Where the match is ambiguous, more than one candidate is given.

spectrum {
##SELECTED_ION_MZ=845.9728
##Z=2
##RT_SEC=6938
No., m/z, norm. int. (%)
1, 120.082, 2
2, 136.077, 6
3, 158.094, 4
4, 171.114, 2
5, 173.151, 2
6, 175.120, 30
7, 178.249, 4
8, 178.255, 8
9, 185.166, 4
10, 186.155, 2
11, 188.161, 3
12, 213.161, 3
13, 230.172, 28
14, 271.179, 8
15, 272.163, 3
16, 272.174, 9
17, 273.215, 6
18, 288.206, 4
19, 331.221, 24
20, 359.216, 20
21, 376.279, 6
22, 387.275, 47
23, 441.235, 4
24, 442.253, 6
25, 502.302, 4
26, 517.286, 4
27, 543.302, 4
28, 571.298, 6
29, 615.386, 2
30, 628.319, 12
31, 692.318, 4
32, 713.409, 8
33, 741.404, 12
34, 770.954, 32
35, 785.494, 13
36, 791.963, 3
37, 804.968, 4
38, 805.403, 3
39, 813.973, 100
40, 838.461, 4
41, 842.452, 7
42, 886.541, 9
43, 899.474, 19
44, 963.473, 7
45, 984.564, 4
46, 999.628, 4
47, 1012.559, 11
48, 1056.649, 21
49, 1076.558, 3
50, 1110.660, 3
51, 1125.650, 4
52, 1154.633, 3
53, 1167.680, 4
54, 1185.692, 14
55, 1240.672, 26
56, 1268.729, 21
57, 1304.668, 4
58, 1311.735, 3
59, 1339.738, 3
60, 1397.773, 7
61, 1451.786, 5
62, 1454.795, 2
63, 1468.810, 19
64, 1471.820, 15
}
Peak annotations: y1 at 175.12; y2 at 288.21; y3 at 387.28; y4 at 502.30; y5 at 615.39; y7 at 785.49; y8 at 886.54; y9 at 999.63; y10 at 1056.65; y11 at 1185.69; b1 at 359.22; b4 at 692.32; b5 at 805.40; b7 at 963.47; b8 at 1076.56; b10 at 1304.67; y1-NH3 at 158.09; y2-NH3 at 271.18; y11-H2O at 1167.68; y12-CH4SO at 1268.73; b2-CH4SO at 442.25; b3-CH4SO at 571.30; b4-CH4SO at 628.32; b5-CH4SO at 741.40; b6-CH4SO at 842.45; b7-CH4SO at 899.47; b8-CH4SO at 1012.56; b9-CH4SO at 1125.65; b10-CH4SO at 1240.67; b11-CH4SO at 1339.74; a1 at 331.22; parent-CH4SO^2 at 813.97; GIT internal at 272.16; intact tag at 230.17
Candidate: (tmt)-EM(ox)EGITGILDVLR
Match probability: 99%
Other contenders: none found
Mods: a TMT 6/10/11-plex tag on the N-terminus and oxidation on M2
Elemental formula: C70[13C]4H128N17[15N]O24S
Matched intensity: 73%
Bonds covered: 12 of 12
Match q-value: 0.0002
Protein's organism: Desulfitobacterium hafniense
Neutral mass: 1689.931 Da
Stretches of unproven order: none

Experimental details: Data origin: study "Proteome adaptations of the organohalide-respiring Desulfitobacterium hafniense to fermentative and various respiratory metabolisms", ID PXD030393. Source organism: Desulfitobacterium hafniense DCB-2. Conditions of this sample: strain: DCB-2; material: cells; extract: OFF-Gel peptide fraction; fraction: 01. Peptides were generated by digestion with trypsin. Precursors were fragmented using HCD; instrument: Orbitrap Fusion Lumos.